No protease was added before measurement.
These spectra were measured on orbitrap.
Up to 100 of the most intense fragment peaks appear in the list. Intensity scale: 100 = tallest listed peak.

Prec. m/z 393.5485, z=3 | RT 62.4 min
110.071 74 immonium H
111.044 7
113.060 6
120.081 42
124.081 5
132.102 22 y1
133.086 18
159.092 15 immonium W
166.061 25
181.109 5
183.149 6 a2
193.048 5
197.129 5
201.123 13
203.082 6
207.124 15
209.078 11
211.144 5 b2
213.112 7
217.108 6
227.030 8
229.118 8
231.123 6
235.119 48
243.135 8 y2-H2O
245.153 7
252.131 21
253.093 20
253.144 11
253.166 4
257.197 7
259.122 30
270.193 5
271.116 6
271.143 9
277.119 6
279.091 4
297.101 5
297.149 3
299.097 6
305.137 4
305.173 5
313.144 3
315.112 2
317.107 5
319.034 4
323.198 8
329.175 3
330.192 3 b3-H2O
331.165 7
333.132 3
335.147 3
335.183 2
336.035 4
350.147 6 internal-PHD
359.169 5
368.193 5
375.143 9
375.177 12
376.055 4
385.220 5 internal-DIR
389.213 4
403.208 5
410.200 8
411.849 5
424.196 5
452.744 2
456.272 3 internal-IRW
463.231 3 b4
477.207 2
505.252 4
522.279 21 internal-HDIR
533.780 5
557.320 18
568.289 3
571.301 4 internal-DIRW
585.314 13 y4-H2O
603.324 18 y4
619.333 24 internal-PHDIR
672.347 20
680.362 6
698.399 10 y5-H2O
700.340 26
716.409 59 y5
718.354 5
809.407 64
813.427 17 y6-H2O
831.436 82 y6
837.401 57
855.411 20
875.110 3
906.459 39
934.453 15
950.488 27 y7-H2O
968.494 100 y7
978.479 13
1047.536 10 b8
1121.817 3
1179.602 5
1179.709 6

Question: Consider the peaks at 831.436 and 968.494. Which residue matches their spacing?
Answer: The residue mass of histidine (H) is 137.059, which matches the gap of 137.058.

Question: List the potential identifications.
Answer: LPHDIRWEL
ID confidence: confident

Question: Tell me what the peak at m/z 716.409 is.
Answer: m/z 716.409 is y5: the last 5 residues (IRWEL), charge 1+.

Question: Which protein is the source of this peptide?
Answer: Kelch domain-containing protein 3 (KLHDC3, Q9BQ90), residues 356 to 364.

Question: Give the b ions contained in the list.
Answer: b2, b4 and b8.

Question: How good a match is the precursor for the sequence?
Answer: theoretical_mz=393.5487; error=-0.6 ppm.